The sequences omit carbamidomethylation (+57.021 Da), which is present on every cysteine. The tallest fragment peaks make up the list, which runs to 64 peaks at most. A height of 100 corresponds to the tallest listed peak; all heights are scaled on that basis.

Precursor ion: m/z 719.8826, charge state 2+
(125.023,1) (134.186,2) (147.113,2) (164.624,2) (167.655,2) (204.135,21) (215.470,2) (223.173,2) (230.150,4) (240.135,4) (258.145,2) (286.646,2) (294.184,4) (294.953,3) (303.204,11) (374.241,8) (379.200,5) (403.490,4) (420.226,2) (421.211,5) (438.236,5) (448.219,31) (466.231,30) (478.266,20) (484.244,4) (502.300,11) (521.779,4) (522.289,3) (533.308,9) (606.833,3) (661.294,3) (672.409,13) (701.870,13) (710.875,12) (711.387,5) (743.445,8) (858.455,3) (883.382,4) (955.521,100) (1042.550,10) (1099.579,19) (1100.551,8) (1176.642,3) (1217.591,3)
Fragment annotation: y11 = 955.521; b5-H2O = 466.231; y2 = 204.135; y11(2+) = 478.266; y13 = 1099.579; y8 = 672.409; p-H2O(2+) = 710.875; y3 = 303.204; y6 = 502.300; y12 = 1042.550; y9 = 743.445; y4 = 374.241; b4-H2O = 379.200; internal LGS-H2O = 240.135; b5 = 484.244; y12(2+) = 521.779; y14(2+) = 606.833; internal LGS = 258.145; y1 = 147.113
Plausible peptides:
* EPLGSPDAGLGAAVGK	very strong
Molecular formula: C62H103N17O22 | Precursor mass error: +3.0 ppm | Share of listed intensity explained: 70% | From protein: Sorting nexin-4 (SNX4, O95219) | Neutral mass: 1437.751 Da

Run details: Organism of origin: Homo sapiens. Fragmented by HCD.